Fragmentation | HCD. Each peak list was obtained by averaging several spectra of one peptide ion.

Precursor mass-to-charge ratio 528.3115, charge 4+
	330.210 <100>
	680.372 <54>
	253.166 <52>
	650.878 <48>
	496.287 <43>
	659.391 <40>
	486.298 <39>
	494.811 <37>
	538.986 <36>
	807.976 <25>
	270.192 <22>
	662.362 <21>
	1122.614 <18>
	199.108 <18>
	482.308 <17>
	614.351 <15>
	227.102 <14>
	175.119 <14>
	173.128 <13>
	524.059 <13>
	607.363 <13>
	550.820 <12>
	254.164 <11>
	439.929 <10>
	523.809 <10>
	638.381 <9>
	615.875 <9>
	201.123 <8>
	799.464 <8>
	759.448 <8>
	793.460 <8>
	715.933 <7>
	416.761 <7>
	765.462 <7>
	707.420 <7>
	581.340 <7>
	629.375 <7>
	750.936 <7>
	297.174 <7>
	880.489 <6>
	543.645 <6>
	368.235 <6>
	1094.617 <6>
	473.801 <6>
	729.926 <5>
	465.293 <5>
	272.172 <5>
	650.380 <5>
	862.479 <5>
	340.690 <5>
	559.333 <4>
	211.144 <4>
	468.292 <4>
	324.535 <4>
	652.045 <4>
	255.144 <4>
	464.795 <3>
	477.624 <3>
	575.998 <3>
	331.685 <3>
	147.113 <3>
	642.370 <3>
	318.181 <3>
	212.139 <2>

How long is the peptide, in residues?
Residues: 18.

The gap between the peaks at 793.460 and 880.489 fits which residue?
For a gap of 87.029, the match is serine (S), with residue mass 87.032.

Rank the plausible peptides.
LRPEPSISLEPRPRPLPR
Reliability: 99%
Also possible: none

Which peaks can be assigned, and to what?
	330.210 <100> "y8+++"
	680.372 <54> "b6"
	253.166 <52> "b2-NH3"
	650.878 <48> "y11-NH3++"
	496.287 <43> "b4"
	659.391 <40> "y11++"
	486.298 <39> "y8-NH3++"
	494.811 <37> "y8++"
	538.986 <36> "y14+++"
	807.976 <25> "y14++"
	270.192 <22> "b2"
	662.362 <21> "b6-H2O"
	1122.614 <18> "b10"
	199.108 <18> "internal-PE-CO"
	482.308 <17> "y4"
	614.351 <15> "y16+++"
	227.102 <14> "internal-PE"
	175.119 <14> "y1"
	173.128 <13> "internal-SI-CO"
	524.059 <13> "parent-NH3++++"
	607.363 <13> "y10-NH3++"
	550.820 <12> "y9-NH3++"
	254.164 <11> "y2-H2O"
	439.929 <10> "y11+++"
	523.809 <10> "parent-H2O++++"
	638.381 <9> "n/a"
	615.875 <9> "y10++"
	201.123 <8> "internal-SI"
	799.464 <8> "y14-NH3++"
	759.448 <8> "y13++"
	793.460 <8> "b7"
	715.933 <7> "y12++"
	416.761 <7> "n/a"
	765.462 <7> "a7"
	707.420 <7> "y12-NH3++"
	581.340 <7> "n/a"
	629.375 <7> "n/a"
	750.936 <7> "y13-NH3++"
	297.174 <7> "b5++"
	880.489 <6> "b8"
	543.645 <6> "b14+++"
	368.235 <6> "y6++"
	1094.617 <6> "a10"
	473.801 <6> "n/a"
	729.926 <5> "n/a"
	465.293 <5> "n/a"
	272.172 <5> "y2"
	650.380 <5> "y11-H2O++"
	862.479 <5> "b8-H2O"
	340.690 <5> "b6++"
	559.333 <4> "y9++"
	211.144 <4> "internal-PL"
	468.292 <4> "a4"
	324.535 <4> "n/a"
	652.045 <4> "n/a"
	255.144 <4> "y2-NH3"
	464.795 <3> "n/a"
	477.624 <3> "y12+++"
	575.998 <3> "b15+++"
	331.685 <3> "b6-H2O++"
	147.113 <3> "n/a"
	642.370 <3> "n/a"
	318.181 <3> "n/a"
	212.139 <2> "n/a"

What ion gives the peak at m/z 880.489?
The signal at m/z 880.489 corresponds to b8, namely the first 8 residues (LRPEPSIS), charge 1+.